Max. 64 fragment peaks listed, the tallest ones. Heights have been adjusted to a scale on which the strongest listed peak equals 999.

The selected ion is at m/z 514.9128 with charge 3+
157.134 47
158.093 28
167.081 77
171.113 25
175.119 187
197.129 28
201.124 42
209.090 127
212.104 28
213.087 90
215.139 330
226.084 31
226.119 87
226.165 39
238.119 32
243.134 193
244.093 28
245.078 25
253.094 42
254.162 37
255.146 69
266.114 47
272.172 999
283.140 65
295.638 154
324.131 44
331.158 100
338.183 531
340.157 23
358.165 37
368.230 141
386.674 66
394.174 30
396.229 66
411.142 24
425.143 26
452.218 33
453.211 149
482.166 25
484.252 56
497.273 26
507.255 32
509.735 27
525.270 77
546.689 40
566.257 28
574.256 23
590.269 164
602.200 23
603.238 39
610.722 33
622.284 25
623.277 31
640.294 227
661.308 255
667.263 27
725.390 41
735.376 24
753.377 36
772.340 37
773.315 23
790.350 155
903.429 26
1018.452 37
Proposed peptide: KN[Ammonia-loss]GLEDLEAHDYR
Probability: 0.75
Measured neutral mass: 1541.717 Da
Annotation:
  158.093 y1-NH3
  171.113 int(GL)
  175.119 y1
  209.090 b2-NH3
  215.139 int(LE-CO)
  226.119 b2
  243.134 int(LE)
  245.078 int(ED)
  253.094 int(HD)
  255.146 a3
  266.114 b3-NH3
  283.140 b3
  295.638 y4 2+
  324.131 int(AHD)
  331.158 y5 2+
  338.183 y2
  368.230 a4
  386.674 y6-H2O 2+
  396.229 b4
  452.218 y7 2+
  453.211 y3
  497.273 a5
  507.255 b5-H2O
  509.735 y8 2+
  525.270 b5
  574.256 y9 2+
  590.269 y4
  622.284 b6-H2O
  623.277 b6-NH3
  640.294 b6
  661.308 y5
  735.376 b7-H2O
  753.377 b7
  772.340 y6-H2O
  773.315 y6-NH3
  790.350 y6
  903.429 y7
  1018.452 y8

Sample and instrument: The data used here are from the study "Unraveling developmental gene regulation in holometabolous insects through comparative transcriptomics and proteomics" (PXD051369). The sample is from Bombyx mori. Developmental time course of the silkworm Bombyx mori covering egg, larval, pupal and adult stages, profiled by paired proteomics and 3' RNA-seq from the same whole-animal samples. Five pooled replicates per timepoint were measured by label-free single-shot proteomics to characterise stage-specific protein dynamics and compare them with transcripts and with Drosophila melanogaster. Proteolytic enzyme: trypsin. MS2 spectra: HCD, acquired on Orbitrap Exploris 480.